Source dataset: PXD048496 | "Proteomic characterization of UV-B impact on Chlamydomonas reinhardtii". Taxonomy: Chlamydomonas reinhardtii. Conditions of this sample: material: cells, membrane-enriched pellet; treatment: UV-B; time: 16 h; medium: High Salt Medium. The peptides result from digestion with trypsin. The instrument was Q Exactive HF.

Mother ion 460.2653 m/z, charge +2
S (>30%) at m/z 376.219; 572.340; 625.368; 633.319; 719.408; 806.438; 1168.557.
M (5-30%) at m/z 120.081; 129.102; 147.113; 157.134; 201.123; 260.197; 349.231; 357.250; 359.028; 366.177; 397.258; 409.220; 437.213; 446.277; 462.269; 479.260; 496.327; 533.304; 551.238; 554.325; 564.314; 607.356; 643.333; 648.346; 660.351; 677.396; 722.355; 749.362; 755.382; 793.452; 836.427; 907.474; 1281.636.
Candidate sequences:
  ISFPVTQK (0.99)
Modifications: none; Monoisotopic mass: 918.5175 Da; Error: -1.5 ppm; Bonds covered: 5 of 7; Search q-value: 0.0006
Ion assignments: 147.11 y1, 376.22 y3, 572.34 y5, 719.41 y6, 806.44 y7, 201.12 b2, 129.10 y1-H2O, 554.33 y5-H2O, 120.08 imm(F)